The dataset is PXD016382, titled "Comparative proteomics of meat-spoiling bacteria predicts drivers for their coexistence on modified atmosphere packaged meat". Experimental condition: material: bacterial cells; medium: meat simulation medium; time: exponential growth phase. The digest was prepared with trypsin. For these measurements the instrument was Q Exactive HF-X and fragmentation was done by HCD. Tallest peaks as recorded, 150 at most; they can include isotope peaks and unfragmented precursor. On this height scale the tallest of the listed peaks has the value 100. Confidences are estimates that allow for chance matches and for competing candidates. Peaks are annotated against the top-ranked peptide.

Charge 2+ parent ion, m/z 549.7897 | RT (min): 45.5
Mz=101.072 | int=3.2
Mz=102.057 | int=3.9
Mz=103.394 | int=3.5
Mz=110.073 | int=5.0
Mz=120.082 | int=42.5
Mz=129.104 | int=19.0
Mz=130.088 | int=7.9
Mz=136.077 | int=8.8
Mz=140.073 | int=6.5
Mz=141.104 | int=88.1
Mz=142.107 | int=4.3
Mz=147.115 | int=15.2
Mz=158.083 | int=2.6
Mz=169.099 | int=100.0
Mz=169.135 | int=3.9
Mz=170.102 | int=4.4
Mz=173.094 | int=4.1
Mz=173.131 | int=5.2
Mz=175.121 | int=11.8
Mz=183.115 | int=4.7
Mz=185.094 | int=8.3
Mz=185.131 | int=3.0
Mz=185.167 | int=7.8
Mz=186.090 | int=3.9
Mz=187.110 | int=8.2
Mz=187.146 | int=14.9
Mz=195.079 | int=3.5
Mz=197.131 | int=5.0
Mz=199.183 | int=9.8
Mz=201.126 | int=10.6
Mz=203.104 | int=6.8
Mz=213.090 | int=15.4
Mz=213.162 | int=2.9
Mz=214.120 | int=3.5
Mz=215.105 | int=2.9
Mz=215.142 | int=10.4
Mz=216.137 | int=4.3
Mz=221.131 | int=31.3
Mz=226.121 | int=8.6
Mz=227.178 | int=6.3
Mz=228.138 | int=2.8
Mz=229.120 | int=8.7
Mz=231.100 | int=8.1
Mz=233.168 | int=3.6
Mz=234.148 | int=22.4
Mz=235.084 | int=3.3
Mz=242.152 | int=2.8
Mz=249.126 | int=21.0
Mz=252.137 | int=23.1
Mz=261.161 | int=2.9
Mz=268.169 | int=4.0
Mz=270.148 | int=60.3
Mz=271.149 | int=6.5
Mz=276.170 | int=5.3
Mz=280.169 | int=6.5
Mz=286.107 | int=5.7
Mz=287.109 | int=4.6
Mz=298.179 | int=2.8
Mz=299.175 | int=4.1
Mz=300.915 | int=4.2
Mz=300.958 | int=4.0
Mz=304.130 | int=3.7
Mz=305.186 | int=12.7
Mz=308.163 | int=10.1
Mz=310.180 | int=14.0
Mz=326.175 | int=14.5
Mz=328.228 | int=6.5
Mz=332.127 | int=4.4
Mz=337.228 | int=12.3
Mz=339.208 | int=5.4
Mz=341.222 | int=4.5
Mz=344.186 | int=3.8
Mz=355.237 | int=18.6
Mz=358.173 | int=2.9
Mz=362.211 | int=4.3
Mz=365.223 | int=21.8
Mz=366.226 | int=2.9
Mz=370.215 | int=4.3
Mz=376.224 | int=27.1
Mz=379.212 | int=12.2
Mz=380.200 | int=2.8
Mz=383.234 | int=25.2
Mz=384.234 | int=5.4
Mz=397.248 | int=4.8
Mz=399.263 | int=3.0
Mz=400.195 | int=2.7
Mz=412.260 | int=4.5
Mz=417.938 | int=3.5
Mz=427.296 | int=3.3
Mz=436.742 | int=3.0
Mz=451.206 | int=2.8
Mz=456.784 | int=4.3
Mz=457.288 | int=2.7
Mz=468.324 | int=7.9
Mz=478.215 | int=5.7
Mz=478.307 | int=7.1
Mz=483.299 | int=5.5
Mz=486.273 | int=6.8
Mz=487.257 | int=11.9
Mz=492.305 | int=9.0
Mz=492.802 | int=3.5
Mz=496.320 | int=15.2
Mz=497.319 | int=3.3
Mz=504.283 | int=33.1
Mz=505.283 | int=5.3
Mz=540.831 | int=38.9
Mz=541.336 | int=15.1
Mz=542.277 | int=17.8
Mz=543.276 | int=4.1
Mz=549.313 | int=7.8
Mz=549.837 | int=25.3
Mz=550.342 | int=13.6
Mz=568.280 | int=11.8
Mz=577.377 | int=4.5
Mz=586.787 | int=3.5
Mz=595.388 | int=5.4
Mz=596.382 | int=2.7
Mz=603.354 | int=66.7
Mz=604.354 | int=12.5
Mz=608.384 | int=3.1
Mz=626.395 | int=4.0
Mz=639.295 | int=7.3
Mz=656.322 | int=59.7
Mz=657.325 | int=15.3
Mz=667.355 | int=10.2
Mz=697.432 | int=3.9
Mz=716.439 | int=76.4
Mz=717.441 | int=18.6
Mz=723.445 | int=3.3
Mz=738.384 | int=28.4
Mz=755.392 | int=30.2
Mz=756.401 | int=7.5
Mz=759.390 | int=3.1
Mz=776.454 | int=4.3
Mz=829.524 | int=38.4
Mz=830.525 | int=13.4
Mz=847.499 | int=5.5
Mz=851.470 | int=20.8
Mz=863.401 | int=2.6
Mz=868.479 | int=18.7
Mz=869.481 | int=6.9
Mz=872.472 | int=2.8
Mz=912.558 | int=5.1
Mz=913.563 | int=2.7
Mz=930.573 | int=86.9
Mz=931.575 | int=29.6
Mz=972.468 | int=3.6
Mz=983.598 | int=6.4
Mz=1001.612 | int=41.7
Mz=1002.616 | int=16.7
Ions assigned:
175.121	y1 +R
379.212	y3 +GF
542.277	y4 +Y
656.322	y5 +N
755.392	y6 +V
868.479	y7 +L
231.100	b2 +ET
344.186	b3 +L
639.295	y5-17
213.090	b2-18
326.175	b3-18
102.057	a1
203.104	a2
120.082	immonium F
136.077	immonium Y
543.276	y4 M+1
657.325	y5 M+1
756.401	y6 M+1
869.481	y7 M+1
Likeliest peptide: ETLVNYGFR
P(correct): 99%
Modifications: none; Chemical formula: C50H75N13O15; Calculated mass: 1097.5506 Da; Precursor neutral mass: 1097.565 Da; Residues the ladder does not order: E1-T2, G7-F8